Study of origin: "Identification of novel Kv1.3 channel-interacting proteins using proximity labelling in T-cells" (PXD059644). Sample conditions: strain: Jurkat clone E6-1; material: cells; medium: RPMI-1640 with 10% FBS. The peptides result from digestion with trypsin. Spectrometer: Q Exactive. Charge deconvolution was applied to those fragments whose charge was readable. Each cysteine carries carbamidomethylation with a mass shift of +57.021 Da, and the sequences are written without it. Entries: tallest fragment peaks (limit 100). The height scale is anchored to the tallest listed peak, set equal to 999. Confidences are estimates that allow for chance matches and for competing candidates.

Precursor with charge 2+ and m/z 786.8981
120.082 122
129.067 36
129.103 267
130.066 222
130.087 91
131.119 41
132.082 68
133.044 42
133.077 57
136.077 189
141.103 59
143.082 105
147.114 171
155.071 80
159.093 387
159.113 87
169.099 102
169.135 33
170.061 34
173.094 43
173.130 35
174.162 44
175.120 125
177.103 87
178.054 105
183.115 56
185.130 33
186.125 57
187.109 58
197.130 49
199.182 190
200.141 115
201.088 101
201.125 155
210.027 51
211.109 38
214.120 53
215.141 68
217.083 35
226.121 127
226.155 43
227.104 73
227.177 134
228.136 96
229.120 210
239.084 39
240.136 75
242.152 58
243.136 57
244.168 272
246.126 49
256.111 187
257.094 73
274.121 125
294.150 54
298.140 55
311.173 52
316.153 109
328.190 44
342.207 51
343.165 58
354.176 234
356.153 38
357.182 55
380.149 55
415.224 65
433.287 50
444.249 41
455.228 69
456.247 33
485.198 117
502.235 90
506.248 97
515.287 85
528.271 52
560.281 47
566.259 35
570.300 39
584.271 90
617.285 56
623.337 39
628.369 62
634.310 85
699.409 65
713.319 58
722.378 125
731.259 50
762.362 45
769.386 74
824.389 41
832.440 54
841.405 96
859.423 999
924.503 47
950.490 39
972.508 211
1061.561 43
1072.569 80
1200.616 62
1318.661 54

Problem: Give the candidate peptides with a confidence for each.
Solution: WSVEVIPQQTEEK
ID confidence: almost certain, 99%

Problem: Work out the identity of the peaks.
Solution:
y1: 147.114
y4: 506.248
y5: 634.310
y6: 762.362
y7: 859.423
y8: 972.508
y10: 1200.616
b2: 274.121
b4: 502.235
y1-18: 129.103
y1-17: 130.087
y5-17: 617.285
y7-18: 841.405
b2-18: 256.111
a2: 246.126
internal-SVE-18: 298.140
internal-SVE: 316.153
internal-VEV: 328.190
internal-EVI: 342.207
internal-SVEV: 415.224
internal-PQQT: 455.228
internal-PQQTE: 584.271
internal-PQQTEE: 713.319
immonium W: 159.093

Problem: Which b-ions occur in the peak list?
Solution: b2 and b4.